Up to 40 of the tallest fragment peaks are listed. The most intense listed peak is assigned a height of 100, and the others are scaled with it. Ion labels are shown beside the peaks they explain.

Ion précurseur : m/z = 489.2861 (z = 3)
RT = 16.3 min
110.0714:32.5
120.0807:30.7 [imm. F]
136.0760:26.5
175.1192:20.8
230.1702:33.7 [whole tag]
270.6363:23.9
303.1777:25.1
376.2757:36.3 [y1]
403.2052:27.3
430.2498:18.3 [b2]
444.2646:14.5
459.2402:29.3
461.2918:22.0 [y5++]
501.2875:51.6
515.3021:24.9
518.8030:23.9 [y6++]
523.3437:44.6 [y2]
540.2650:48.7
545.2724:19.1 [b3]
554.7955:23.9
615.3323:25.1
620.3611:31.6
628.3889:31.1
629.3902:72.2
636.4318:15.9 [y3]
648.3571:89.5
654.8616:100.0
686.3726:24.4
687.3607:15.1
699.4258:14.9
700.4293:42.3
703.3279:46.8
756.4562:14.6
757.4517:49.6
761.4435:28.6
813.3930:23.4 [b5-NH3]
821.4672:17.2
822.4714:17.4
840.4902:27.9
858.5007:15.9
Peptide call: (tmt)-AEDRELFK(tmt) - firm
Calculated monoisotopic mass: 1464.8342 Da | Share of listed intensity explained: 21% | Organism: Chlamydomonas reinhardtii | Order not fixed by the main ion series: A1-E2, R4-E5

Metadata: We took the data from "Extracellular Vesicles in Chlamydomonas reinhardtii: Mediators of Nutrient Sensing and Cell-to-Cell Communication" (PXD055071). Sample: Chlamydomonas reinhardtii. Experimental condition: material: extracellular vesicles from culture medium. enzyme=trypsin. Which instrument and fragmentation? Orbitrap Fusion and HCD.